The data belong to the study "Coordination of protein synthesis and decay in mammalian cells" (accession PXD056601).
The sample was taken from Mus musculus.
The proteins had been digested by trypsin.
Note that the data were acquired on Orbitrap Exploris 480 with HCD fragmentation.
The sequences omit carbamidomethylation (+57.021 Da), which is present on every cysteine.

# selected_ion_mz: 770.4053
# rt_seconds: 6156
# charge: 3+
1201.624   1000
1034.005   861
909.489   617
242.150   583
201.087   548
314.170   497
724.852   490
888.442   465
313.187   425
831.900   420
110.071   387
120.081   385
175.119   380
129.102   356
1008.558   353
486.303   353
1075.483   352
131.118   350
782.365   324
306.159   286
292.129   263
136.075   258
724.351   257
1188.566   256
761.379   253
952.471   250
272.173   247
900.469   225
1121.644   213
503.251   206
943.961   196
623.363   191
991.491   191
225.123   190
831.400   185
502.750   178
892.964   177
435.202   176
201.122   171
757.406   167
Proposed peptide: SISFHPSGDFILVGTQHPTLR - 90%
Modifications: none
Share of listed intensity explained: 29%
Protein match: Cleavage stimulation factor subunit 1 (Cstf1, Q99LC2)
Location: 222-242
Species: Mus musculus
Order taken from the database: S1-I2, S3-F10, G14-Q16, P18-L20
Peak assignments:
mz,ion
175.119,y(1)
486.303,y(4)
623.363,y(5)
909.489,y(8)
1008.558,y(9)
1121.644,y(10)
201.122,b(2)
1075.483,b(10)
1188.566,b(11)
952.471,b(18)-NH3++
110.071,immonium H
120.081,immonium F